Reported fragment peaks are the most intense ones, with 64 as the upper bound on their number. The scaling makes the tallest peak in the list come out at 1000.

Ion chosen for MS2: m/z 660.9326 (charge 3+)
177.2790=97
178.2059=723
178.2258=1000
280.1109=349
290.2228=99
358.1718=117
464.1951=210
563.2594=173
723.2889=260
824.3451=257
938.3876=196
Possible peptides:
* C[Carbamidomethyl]FDK[GG]FC[Carbamidomethyl]ANTC[Carbamidomethyl]VEC[Carbamidomethyl]R (confidence 0.90)
Modified residues: carbamidomethylation on C1, a diglycine remnant of ubiquitin on K4, carbamidomethylation on C6, carbamidomethylation on C10 and carbamidomethylation on C13
Molecular formula: C79H121N25O27S4
Share of listed intensity explained: 45%
Source protein: Four and a half LIM domains protein 1 (FHL1, Q13642)
Taxon: Homo sapiens
Precursor neutral mass: 1979.776 Da
Order taken from the database: C1-A7, E12-R14
Ion assignments:
y3: 464.1951
y4: 563.2594
y5: 723.2889
y6: 824.3451
y7: 938.3876
a2: 280.1109
int DK[GG]: 358.1718

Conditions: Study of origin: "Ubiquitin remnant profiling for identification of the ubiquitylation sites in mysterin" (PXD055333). The sample analysed here came from Homo sapiens. Sample conditions: strain: HEK293T; material: cells; genotype: mysterin RING finger mutant (H4014N) overexpression; extract: K-ε-GG ubiquitin remnant peptide enrichment. Protease for the digest: trypsin. Instrument and fragmentation method: Orbitrap Fusion Lumos, HCD.